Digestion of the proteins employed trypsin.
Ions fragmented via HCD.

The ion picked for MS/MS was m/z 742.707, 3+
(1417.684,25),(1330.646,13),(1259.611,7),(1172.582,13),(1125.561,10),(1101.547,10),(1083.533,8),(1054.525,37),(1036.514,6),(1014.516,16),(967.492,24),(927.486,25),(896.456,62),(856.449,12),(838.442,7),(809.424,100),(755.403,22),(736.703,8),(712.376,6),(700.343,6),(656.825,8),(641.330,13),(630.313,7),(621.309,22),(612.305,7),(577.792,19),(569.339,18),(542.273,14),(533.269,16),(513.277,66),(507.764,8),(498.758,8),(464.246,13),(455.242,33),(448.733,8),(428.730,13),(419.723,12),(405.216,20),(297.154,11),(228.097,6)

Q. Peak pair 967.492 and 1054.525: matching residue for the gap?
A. A difference of 87.033 is observed; it matches serine (S), residue mass 87.032.

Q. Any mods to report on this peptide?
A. Modifications to report: none.

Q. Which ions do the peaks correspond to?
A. y5 = 513.28, y6 +Q = 641.33, y7 +A = 712.38, y8 +P = 809.42, y8²⁺ = 405.22, y9 +S = 896.46, y9²⁺ = 448.73, y10 +A = 967.49, y11 +S = 1054.53, y12 +A = 1125.56, b5 = 569.34, b7 +GE = 755.40, b8 +T = 856.45, b8²⁺ = 428.73, b9 +A = 927.49, b9²⁺ = 464.25, b10 +S = 1014.52, b10²⁺ = 507.76, b11 +S = 1101.55, b12 +A = 1172.58, b13 +S = 1259.61, b13²⁺ = 630.31, b14 +A = 1330.65, b15 +S = 1417.68, y11-H2O = 1036.51, b8-H2O = 838.44, b8-H2O²⁺ = 419.72, b9-H2O²⁺ = 455.24, b10-H2O²⁺ = 498.76, b11-H2O = 1083.53, b11-H2O²⁺ = 542.27, b12-H2O²⁺ = 577.79, b13-H2O²⁺ = 621.31, b14-H2O²⁺ = 656.83, b15-H2O²⁺ = 700.34, precursor-H2O³⁺ = 736.70, PAQ internal = 297.15

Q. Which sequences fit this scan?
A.
1) RAELVGETASSASASPAQPGPSR (99%)

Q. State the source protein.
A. Uncharacterized protein (AAT19DRAFT_10211, A0A2T0A052, Rhodotorula toruloides), residues 1704 to 1726; it is shared, with other genes numbering 1.

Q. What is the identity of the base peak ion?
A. The ion observed at m/z 809.424 is y8. It represents the last 8 residues (PAQPGPSR), charge 1+.

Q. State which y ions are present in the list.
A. y5, y6, y7, y8, y9, y10, y11 and y12.

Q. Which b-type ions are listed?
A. b5, b7, b8, b9, b10, b11, b12, b13, b14 and b15.